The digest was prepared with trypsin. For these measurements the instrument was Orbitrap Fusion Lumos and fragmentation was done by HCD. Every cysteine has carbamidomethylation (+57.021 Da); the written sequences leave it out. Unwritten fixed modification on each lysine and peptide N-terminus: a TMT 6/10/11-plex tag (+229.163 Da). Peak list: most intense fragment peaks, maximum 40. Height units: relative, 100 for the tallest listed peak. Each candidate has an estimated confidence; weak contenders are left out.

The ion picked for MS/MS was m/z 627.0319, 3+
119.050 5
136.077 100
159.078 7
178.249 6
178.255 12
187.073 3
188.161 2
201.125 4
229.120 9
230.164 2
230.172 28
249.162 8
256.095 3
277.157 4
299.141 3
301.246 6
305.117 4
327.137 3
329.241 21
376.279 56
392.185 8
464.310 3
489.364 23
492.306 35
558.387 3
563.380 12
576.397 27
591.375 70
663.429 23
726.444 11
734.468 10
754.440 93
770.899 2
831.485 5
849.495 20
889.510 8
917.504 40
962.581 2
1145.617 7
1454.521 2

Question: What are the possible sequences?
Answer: {"VYVYYIDASSLK": "confident"}

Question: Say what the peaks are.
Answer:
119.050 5 unassigned
136.077 100 Y immonium
159.078 7 AS internal
178.249 6 unassigned
178.255 12 unassigned
187.073 3 DA internal
188.161 2 unassigned
201.125 4 SL internal
229.120 9 ID internal
230.164 2 unassigned
230.172 28 cleaved tag
249.162 8 YI-CO internal
256.095 3 unassigned
277.157 4 YI internal
299.141 3 YY-CO internal
301.246 6 a1
305.117 4 unassigned
327.137 3 YY internal
329.241 21 b1
376.279 56 y1
392.185 8 YID internal
464.310 3 a2
489.364 23 y2
492.306 35 b2
558.387 3 y3-H2O
563.380 12 a3
576.397 27 y3
591.375 70 b3
663.429 23 y4
726.444 11 a4
734.468 10 y5
754.440 93 b4
770.899 2 unassigned
831.485 5 y6-H2O
849.495 20 y6
889.510 8 a5
917.504 40 b5
962.581 2 y7
1145.617 7 b7
1454.521 2 unassigned

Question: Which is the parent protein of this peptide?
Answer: Abortive phage infection protein C-terminal domain-containing protein (Dhaf_2826, B8FXD1), residues 197 to 208.

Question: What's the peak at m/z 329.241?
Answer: The peak at m/z 329.241 is assigned to b1, which represents the first residue (V), charge 1+.